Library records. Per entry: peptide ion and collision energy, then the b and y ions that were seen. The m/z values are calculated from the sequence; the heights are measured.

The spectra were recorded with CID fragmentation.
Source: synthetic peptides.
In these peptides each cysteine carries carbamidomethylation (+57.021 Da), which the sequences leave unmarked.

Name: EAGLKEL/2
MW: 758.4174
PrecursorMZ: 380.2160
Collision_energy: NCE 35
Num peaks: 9
132.102 4 y1
201.087 1 b2
261.145 2 y2
280.176 3 y5++
314.669 3 b6++
371.193 100 b4
389.239 44 y3
559.345 5 y5
628.330 2 b6

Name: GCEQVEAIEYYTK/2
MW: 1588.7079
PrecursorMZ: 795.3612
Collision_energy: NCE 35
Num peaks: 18
248.160 3 y2
347.102 5 b3
411.224 13 y3
475.161 7 b4
574.287 54 y4
686.835 5 y11++
703.330 72 y5
766.851 1 y12++
774.309 15 b7
816.414 27 y6
887.451 71 y7
1016.494 100 y8
1115.562 27 y9
1179.499 16 b10
1243.620 14 y10
1342.562 10 b11
1372.663 12 y11
1443.610 5 b12

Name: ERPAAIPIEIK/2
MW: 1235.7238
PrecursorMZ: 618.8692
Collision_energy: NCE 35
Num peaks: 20
260.197 31 y2
286.151 16 b2
368.211 4 b7++
389.239 5 y3
424.753 2 b8++
454.241 2 b4
476.297 3 y9++
489.274 14 b9++
525.278 11 b5
545.816 4 b10++
554.348 44 y10++
599.376 36 y5
638.362 49 b6
712.460 2 y6
735.415 1 b7
783.497 2 y7
848.499 25 b8
951.587 42 y9
977.541 100 b9
1090.625 30 b10